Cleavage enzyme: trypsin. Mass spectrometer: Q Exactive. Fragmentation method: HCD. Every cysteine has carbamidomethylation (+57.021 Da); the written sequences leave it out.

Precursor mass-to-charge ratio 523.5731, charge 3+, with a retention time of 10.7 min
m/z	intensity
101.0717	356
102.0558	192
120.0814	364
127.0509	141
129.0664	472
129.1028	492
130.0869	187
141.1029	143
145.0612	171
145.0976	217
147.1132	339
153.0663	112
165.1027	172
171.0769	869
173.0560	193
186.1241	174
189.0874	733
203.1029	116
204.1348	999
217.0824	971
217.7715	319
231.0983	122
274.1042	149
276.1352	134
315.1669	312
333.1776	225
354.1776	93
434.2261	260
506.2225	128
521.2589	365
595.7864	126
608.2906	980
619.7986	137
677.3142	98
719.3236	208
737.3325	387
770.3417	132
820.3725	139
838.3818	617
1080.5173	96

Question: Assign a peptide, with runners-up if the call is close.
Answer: TDGSQK[GG]TESSTEGK
Estimated probability: 99%
Next best: none in contention

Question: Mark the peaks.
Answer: 204.1348 [y2], 608.2906 [y6], 217.0824 [b2], 189.0874 [a2], 838.3818 [y8], 129.1028 [y1-18], 737.3325 [y7], 521.2589 [y5], 101.0717 [imm. Q], 147.1132 [y1], 315.1669 [y3-18], 434.2261 [y4], 333.1776 [y3], 719.3236 [y7-18], 173.0560 [int(DG)], 102.0558 [imm. E], 130.0869 [y1-17], 186.1241 [y2-18], 145.0612 [int(GS)], 274.1042 [b3], 127.0509 [int(GS-18)], 820.3725 [y8-18], 595.7864 [y10-18^2+], 231.0983 [int(TE)], 203.1029 [int(TE-28)], 1080.5173 [y9]

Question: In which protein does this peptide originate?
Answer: Matrin-3 (MATR3, P43243), residues 612 to 625.